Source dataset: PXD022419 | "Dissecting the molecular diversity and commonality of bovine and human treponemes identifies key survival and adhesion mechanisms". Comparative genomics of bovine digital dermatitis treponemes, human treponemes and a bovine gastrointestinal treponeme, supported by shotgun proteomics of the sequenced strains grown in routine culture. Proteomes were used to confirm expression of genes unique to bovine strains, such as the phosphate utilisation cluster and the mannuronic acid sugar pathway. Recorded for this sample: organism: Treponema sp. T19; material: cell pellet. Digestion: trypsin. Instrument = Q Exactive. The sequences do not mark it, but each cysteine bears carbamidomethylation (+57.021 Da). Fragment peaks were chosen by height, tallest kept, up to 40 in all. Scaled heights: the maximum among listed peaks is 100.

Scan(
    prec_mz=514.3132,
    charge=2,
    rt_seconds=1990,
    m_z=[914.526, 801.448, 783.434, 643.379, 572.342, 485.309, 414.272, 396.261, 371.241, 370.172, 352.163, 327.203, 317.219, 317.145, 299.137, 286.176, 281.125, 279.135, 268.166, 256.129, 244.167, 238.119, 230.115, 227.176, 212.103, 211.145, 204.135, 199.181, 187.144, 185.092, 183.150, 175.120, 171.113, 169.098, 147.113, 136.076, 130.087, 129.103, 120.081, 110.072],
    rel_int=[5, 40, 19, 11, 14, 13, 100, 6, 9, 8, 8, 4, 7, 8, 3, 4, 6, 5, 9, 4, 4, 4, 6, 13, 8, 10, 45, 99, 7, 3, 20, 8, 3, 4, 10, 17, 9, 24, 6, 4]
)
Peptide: IIGTASAPIGK
Probability: 0.99
Modifications: none; Theoretical neutral mass: 1026.6073 Da; From protein: Ig-like domain-containing protein (HMPREF9195_00750, A0AA87TFF9); Position in protein: 577-587; Measured neutral mass: 1026.612 Da; Residues whose order the peaks leave open: G3-T4
Matched peaks:
129.103: y1-H2O
130.087: y1-NH3
147.113: y1
169.098: int. AP
171.113: int. IG
183.150: int. PI-CO
199.181: a2
204.135: y2
211.145: int. PI
212.103: int. GTA-H2O
227.176: b2
230.115: int. GTA
238.119: int. SAP-H2O
256.129: int. SAP
268.166: int. PIG
317.145: int. GTAS
317.219: y3
396.261: y4-H2O
414.272: y4
485.309: y5
572.342: y6
643.379: y7
783.434: y9-H2O
801.448: y9
914.526: y10